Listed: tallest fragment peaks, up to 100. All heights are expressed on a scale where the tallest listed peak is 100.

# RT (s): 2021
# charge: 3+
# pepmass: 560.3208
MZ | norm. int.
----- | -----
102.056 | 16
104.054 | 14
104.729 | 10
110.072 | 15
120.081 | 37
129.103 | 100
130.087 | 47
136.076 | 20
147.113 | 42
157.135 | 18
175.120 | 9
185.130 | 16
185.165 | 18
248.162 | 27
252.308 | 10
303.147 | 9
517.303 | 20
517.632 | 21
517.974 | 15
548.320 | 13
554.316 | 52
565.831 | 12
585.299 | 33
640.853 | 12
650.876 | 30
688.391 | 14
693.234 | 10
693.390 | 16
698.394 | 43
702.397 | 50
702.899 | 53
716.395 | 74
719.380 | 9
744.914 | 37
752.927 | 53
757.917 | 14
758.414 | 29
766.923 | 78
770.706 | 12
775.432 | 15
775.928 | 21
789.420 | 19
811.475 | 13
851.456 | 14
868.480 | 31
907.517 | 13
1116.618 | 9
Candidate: ERLGELIYRLGMTK (0.99)
Mods: none
Elemental formula: C74H127N21O21S
Mass error: +10.1 ppm
Intensity explained: 62%
Bonds covered: 9 of 13
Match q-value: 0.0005
Organism: Acididesulfobacillus acetoxydans
Ion assignments: 147.11 y1 +K, 248.16 y2 +T, 868.48 y7, 640.85 y11(2+), 775.43 y13(2+) +RL, 517.30 y13(3+), 585.30 b5, 698.39 b6 +L, 811.48 b7 +I, 565.83 b9(2+) +YR, 650.88 b11(2+) +LG, 716.40 b12(2+) +M, 766.92 b13(2+) +T, 129.10 y1-18, 130.09 y1-17, 688.39 y6-17, 851.46 y7-17, 757.92 b13-18(2+), 758.41 b13-17(2+), 102.06 a1, 554.32 precursor-18(3+), 104.05 immonium M, 136.08 immonium Y, 775.93 y13(2+) 13C

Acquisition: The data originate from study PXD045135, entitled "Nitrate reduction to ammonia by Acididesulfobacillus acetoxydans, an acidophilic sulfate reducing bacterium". Derived from Acididesulfobacillus acetoxydans. Experimental condition: strain: DSM 29876; material: cells; medium: anoxic basal medium with glycerol and yeast extract; time: mid-exponential phase; treatment: sulfate as electron acceptor (20 mM sulfate). Proteolysis: trypsin. Spectra from Orbitrap Exploris 480, fragmentation method HCD.